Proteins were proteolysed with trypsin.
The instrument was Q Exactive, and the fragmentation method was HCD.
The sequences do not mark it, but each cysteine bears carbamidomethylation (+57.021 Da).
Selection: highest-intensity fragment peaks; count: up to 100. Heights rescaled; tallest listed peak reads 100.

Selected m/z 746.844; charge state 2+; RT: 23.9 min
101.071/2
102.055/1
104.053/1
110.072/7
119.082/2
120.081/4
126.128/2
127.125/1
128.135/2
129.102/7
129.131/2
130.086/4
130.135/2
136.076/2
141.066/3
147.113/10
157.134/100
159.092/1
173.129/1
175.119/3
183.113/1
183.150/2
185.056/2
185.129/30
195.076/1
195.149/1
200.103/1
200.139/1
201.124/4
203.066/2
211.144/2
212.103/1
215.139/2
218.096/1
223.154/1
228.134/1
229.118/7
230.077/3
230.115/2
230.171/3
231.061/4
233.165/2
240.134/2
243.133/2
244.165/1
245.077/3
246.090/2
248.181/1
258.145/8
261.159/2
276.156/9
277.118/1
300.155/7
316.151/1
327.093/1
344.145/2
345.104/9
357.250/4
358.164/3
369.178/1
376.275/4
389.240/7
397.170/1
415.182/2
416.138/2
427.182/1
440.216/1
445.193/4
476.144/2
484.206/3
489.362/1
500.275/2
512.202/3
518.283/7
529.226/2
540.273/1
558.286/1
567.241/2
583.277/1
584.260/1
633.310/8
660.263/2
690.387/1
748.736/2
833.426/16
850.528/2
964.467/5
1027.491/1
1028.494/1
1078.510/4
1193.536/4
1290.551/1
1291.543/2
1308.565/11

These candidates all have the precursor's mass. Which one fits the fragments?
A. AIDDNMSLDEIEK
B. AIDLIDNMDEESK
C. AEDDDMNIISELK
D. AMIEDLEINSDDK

AIDDNMSLDEIEK, candidate A.

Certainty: very high
Peaks accounted for: a2 = 157.134, b2 = 185.129, y7 = 833.426, y11 = 1308.565, y1 = 147.113, y2 = 276.156, internal DDN = 345.104, y5 = 633.310, y2-18 = 258.145, y4 = 518.283, y3 = 389.240, y1-18 = 129.102, b3 = 300.155, internal ID = 229.118, y8 = 964.467, y1-17 = 130.086, internal SL = 201.124, internal SLDE = 445.193, internal DD = 231.061, y10 = 1193.536, y9 = 1078.510, internal LDE = 358.164, internal DN = 230.077, b5-17 = 512.202, internal DE = 245.077, b4 = 415.182, internal DDNM = 476.144, y11-17 = 1291.543, y4-18 = 500.275, internal IDD = 344.145, internal NM = 246.090, internal EI = 243.133, internal DD-28 = 203.066, b6 = 660.263, internal EI-28 = 215.139, b5 = 529.226, internal SL-28 = 173.129, internal SL-18 = 183.113, internal SLD = 316.151, internal NM-28 = 218.096, y11-18 = 1290.551, imm. M = 104.053, imm. E = 102.055, b4-18 = 397.170